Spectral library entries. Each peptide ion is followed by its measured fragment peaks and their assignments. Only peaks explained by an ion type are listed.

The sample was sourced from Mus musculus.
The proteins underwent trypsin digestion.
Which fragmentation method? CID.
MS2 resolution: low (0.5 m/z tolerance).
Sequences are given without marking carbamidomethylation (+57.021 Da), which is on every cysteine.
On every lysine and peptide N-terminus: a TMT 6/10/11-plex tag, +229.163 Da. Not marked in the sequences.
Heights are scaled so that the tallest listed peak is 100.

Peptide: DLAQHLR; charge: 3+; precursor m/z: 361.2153
- [175.1, 10] <y1>
- [213.1, 20] <y3^2+>
- [277.2, 6] <y4^2+>
- [288.2, 34] <y2>
- [312.7, 7] <y5^2+>
- [345.2, 42] <b1>
- [355.6, 100] <precursor-H2O^3+>
- [369.3, 34] <y6^2+>
- [397.8, 25] <b5^2+>
- [425.2, 71] <y3>
- [426.3, 8] <y3 isotope>
- [458.2, 43] <b2>
- [459.3, 4] <b2 isotope>
- [529.4, 50] <b3>
- [553.2, 21] <y4>
- [554.2, 4] <y4 isotope>
- [657.2, 19] <b4>
Match confidence: secure

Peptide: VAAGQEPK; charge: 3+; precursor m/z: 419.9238
- [237.2, 52] <y2^2+>
- [301.6, 6] <y3^2+>
- [328.6, 11] <b5^2+>
- [376.2, 11] <y1>
- [377.3, 2] <y1 isotope>
- [393.2, 100] <b6^2+>
- [414.0, 34] <precursor-H2O^3+>
- [471.1, 3] <b3>
- [473.2, 54] <y2>
- [474.3, 6] <y2 isotope>
- [602.1, 4] <y3>
- [656.1, 6] <b5>
- [657.1, 1] <b5 isotope>
- [785.2, 16] <b6>
- [786.1, 3] <b6 isotope>
Match confidence: secure

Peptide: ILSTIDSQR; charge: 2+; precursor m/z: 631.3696
- [343.3, 22] <b1>
- [390.3, 83] <y3>
- [391.3, 3] <y3 isotope>
- [456.3, 14] <b2>
- [457.3, 3] <b2 isotope>
- [460.2, 4] <y8^2+>
- [505.3, 4] <y4>
- [543.3, 6] <b3>
- [600.2, 4] <y5-H2O>
- [618.3, 5] <y5>
- [619.3, 3] <y5 isotope>
- [622.6, 67] <precursor-H2O^2+>
- [644.4, 8] <b4>
- [719.3, 8] <y6>
- [739.4, 4] <b5-H2O>
- [757.4, 9] <b5>
- [788.3, 3] <y7-H2O>
- [806.3, 27] <y7>
- [872.4, 100] <b6>
- [873.5, 12] <b6 isotope>
- [919.5, 38] <y8>
- [959.5, 5] <b7>
- [1069.6, 2] <b8-H2O>
- [1087.7, 7] <b8>
Match confidence: secure